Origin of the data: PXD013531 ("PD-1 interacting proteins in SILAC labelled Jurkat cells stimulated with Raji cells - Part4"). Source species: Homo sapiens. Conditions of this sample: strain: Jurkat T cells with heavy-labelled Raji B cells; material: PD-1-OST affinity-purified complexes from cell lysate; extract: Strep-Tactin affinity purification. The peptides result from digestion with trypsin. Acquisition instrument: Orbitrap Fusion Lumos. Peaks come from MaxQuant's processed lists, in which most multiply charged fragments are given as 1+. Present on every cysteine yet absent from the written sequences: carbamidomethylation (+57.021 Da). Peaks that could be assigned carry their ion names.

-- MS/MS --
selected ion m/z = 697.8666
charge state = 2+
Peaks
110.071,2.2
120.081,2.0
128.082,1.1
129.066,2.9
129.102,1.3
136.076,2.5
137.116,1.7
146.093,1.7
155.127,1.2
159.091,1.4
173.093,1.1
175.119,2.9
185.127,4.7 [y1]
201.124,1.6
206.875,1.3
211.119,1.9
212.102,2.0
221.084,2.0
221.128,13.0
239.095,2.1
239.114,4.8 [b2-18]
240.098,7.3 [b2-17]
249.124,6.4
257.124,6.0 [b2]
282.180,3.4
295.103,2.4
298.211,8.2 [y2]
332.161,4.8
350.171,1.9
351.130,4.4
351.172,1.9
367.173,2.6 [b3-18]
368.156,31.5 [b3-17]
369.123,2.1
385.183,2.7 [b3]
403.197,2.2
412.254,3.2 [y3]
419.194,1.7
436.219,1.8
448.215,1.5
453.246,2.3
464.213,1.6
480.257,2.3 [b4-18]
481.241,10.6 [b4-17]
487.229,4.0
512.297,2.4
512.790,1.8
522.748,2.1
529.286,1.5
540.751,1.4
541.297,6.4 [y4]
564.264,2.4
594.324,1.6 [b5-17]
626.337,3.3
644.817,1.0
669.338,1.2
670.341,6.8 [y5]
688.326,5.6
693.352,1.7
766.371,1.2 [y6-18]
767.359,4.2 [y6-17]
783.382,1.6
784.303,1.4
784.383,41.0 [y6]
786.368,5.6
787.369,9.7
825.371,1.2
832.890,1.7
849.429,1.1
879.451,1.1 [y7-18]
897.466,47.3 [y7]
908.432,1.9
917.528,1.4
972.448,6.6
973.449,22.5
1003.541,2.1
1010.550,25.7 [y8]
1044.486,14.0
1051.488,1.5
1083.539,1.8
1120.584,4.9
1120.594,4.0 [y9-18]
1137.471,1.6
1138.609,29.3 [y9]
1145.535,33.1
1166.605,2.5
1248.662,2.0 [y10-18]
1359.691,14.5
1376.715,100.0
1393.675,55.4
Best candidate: QQQLLNEENLR(+10)
Confidence: firm
Lower-ranked matches: none
Elemental formula: C51[13C]6H97N15[15N]4O21; Mass error: -0.2 ppm; Intensity explained: 39%; Bonds covered: 9 of 10; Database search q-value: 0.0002; Neutral mass: 1393.719 Da; Stretches of unproven order: none